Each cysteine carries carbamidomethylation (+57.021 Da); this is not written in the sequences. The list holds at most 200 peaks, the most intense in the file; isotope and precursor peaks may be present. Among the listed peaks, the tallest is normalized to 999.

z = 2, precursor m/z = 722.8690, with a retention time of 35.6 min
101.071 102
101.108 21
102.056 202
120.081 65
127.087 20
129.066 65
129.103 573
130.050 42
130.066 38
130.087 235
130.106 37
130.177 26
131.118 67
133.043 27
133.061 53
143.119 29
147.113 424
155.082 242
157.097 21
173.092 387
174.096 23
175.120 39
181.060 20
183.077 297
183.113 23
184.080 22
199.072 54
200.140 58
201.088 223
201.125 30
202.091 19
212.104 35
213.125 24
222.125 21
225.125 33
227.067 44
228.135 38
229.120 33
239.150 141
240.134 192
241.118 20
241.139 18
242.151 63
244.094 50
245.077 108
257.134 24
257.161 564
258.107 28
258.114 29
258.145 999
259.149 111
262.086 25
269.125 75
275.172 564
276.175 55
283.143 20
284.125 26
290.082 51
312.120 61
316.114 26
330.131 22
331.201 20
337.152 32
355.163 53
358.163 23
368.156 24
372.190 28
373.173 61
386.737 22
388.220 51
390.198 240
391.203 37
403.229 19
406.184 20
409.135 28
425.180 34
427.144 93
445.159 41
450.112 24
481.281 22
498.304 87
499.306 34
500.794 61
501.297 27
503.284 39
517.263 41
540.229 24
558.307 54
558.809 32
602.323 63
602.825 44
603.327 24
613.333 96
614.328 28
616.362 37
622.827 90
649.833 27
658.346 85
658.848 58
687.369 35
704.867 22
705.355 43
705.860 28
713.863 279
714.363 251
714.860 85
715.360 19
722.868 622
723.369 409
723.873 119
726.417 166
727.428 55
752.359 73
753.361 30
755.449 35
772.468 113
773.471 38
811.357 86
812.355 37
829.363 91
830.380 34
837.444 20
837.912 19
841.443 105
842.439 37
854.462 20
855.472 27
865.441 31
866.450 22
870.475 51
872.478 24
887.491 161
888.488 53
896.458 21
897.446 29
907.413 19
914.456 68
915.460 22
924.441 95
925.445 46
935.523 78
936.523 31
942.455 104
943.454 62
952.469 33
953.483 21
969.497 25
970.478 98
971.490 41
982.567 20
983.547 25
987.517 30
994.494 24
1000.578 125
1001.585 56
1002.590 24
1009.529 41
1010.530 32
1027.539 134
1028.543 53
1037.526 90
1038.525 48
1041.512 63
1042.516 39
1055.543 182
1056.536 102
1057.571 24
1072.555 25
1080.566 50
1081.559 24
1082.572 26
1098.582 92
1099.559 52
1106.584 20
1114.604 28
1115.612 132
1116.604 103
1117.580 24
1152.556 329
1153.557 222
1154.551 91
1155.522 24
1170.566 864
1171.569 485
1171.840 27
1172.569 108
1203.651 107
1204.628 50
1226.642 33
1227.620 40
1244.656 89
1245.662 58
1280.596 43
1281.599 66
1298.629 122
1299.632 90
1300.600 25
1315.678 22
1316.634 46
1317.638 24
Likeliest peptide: EAEDLDRLIDQK
Probability correct: 99%
Modifications: none | Molecular formula: C60H101N17O24 | Backbone bonds with an ion: 11 of 11 | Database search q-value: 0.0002 | Measured neutral mass: 1443.723 Da | Order not fixed by the main ion series: none
What each peak is: Imm-Q 101.071, Imm-K 101.108, a1 102.056, y1-H2O 129.103, y1-NH3 130.087, y1 147.113, a2 173.092, a2 M+1 174.096, b2-H2O 183.077, b2-H2O M+1 184.080, b2 201.088, DL-CO internal 201.125, b2 M+1 202.091, ED-H2O internal 227.067, DL internal 229.120, DQ internal 244.094, ED internal 245.077, y2-H2O 257.161, y2-NH3 258.145, y2-NH3 M+1 259.149, y2 275.172, y2 M+1 276.175, b3-H2O 312.120, AED internal 316.114, b3 330.131, EDL internal 358.163, y3-H2O 372.190, y3-NH3 373.173, y6^2+ 386.737, y3 390.198, y3 M+1 391.203, b7-H2O^2+ 406.184, b4-H2O 427.144, b4 445.159, LDRL internal 498.304, LDRL internal M+1 499.306, y8^2+ 500.794, y8^2+ M+1 501.297, y4 503.284, b5-H2O 540.229, y9^2+ 558.307, y9^2+ M+1 558.809, y5 616.362, y10^2+ 622.827, y11-NH3^2+ 649.833, y11^2+ 658.346, y11^2+ M+1 658.848, precursor-H2O^2+ 713.863, precursor-H2O^2+ M+1 714.363, precursor-H2O^2+ M+2 714.860, precursor-H2O^2+ M+3 715.360, precursor^2+ 722.868, precursor^2+ M+1 723.369, precursor^2+ M+2 723.873, y6-NH3 755.449, y6 772.468, y6 M+1 773.471, b7-H2O 811.357, b7-H2O M+1 812.355, b7 829.363, y7-NH3 870.475, y7 887.491, y7 M+1 888.488, a8 914.456, a8 M+1 915.460, b8-H2O 924.441, b8-H2O M+1 925.445, b8 942.455, b8 M+1 943.454, y8-H2O 982.567, y8-NH3 983.547, y8 1000.578, y8 M+1 1001.585, y8 M+2 1002.590, a9 1027.539, a9 M+1 1028.543, b9-H2O 1037.526, b9-H2O M+1 1038.525, b9 1055.543, y9-NH3 1098.582, y9 1115.612, b10-H2O 1152.556, b10-H2O M+1 1153.557, b10-H2O M+2 1154.551, b10 1170.566, b10 M+1 1171.569, b10 M+2 1172.569, y10-H2O 1226.642, y10-NH3 1227.620, y10 1244.656, y10 M+1 1245.662, b11-H2O 1280.596, b11-NH3 1281.599, b11 1298.629, b11 M+1 1299.632, y11 1315.678

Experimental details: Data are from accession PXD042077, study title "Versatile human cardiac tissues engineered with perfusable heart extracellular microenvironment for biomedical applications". The biological source of the sample is Sus scrofa domesticus. The digest was prepared with trypsin. Fragmentation: HCD; instrument: Q Exactive HF.